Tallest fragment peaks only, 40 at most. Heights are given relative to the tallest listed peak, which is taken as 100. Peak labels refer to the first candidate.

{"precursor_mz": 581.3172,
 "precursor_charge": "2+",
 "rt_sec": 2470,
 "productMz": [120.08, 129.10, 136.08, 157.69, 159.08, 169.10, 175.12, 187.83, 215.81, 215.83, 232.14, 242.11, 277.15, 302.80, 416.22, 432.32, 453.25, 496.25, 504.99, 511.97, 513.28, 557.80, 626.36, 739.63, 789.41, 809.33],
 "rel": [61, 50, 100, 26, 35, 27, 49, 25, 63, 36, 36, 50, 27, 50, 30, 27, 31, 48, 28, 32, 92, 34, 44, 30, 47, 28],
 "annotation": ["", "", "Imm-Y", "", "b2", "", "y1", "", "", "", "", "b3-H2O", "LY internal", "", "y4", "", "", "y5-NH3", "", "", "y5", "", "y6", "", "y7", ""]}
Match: TGTLYIPPGSR [confident]
Mass error: +0.8 ppm
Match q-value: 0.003
Measured neutral mass: 1160.620 Da

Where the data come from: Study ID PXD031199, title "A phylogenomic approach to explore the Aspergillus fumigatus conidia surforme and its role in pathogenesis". Digested with trypsin. These spectra were measured on Q Exactive HF.